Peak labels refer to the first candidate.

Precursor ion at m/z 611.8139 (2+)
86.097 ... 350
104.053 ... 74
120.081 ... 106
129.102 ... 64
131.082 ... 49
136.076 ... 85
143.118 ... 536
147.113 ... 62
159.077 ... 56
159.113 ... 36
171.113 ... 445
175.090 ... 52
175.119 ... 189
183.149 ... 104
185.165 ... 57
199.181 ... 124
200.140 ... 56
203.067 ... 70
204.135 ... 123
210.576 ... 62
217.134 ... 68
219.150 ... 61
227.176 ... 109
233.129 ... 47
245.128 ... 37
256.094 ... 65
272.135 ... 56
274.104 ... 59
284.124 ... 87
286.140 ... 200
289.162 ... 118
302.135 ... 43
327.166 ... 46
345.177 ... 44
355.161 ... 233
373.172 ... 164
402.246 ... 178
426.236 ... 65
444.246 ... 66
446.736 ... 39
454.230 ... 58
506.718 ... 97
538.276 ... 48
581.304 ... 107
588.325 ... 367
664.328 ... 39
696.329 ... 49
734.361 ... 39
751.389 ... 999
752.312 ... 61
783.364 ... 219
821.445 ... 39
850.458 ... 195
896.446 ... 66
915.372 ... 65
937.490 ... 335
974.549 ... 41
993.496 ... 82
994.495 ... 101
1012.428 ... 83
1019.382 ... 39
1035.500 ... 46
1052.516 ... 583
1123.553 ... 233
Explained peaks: 175.12 (y1); 289.16 (y2); 402.25 (y3); 588.33 (y4); 751.39 (y5); 850.46 (y6); 937.49 (y7); 1052.52 (y8); 1123.55 (y9); 171.11 (b2); 286.14 (b3); 373.17 (b4); 272.14 (y2-NH3); 734.36 (y5-NH3); 355.16 (b4-H2O); 454.23 (b5-H2O); 143.12 (a2); 345.18 (a4); 203.07 (DS internal); 256.09 (ADS-H2O internal); 274.10 (ADS internal); 284.12 (DSV-H2O internal); 302.14 (DSV internal); 86.10 (imm. L/I); 136.08 (imm. Y)
Proposed peptides:
1) VADSVYWLNR (firm)
Calculated mass: 1221.6142 Da
Precursor mass error: -0.8 ppm
Matched intensity: 68%
Bond coverage: 9 of 9
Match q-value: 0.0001
From protein: Sll1039 protein (sll1039, P72738)
Precursor neutral mass: 1221.613 Da
Order not fixed by the main ion series: none

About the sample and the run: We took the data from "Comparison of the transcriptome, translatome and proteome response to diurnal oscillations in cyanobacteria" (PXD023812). The sample is from Synechocystis sp. PCC 6803 substr. GT-I. Bead-beating lysis in 8 M urea/TEAB, DTT/CAA reduction-alkylation, Lys-C then trypsin digestion, C18 Sep-Pak cleanup; nanoLC on 50 cm C18 column, 90 min gradient, Q Exactive HF data-dependent Top 8 acquisition. Conditions of this sample: strain: PCC 6803 substrain GT-I; material: cells; medium: BG-11; setting: turbidostat photobioreactor, artificial day-night light regime, 7% CO2. Proteins were proteolysed with trypsin. MS/MS on Q Exactive HF, fragmentation by HCD.